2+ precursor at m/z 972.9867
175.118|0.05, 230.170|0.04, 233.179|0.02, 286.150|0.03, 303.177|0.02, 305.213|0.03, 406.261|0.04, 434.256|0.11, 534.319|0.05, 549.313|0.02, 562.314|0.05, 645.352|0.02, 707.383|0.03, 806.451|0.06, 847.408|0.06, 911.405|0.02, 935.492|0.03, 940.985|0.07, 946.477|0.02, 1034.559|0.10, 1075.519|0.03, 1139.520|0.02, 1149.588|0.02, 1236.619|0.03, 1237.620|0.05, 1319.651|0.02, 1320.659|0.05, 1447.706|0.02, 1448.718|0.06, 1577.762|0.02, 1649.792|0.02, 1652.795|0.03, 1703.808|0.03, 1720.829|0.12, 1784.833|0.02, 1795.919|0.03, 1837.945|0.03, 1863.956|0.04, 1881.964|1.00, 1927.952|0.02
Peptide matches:
- [TMTpro]-EQM[Oxidation]SDVEVGTFVQR - 99%
PTMs: a TMTpro tag on the N-terminus and oxidation on M3
Chemical formula: C76[13C]7H134N20[15N]2O29S
Monoisotopic mass: 1943.9583 Da
Error: +0.3 ppm
Intensity explained: 37%
Bond coverage: 11 of 13
Source protein: Enoyl-CoA hydratase domain-containing protein 2, mitochondrial (Echdc2, Q3TLP5)
Residues: 104-117
Species: Mus musculus
Stretches of unproven order: G9-T10, F11-V12
Matched peaks:
ion	m/z
b1	434.256
y9	1034.559
prec-CH4SO++	940.985
b5-CH4SO	847.408
y7	806.451
b2	562.314
a2	534.319
y1	175.118
a1	406.261
y6	707.383
y8	935.492
y2-NH3	286.150
tag ion	305.213
b7-CH4SO	1075.519
y11	1236.619
y2	303.177
b6-CH4SO	946.477
y12-CH4SO	1319.651
y10	1149.588
b3-CH4SO	645.352
b5	911.405
y13-CH4SO	1447.706
b7	1139.520
y4	549.313

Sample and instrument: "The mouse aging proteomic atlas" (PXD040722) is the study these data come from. Origin (species): Mus musculus. Conditions of this sample: strain: C57BL/6J; genotype: wild type; mixed in run: ages 6, 15, 24 and 30 months. Proteins were cut into peptides with trypsin. Note that the instrument was Orbitrap Fusion Lumos.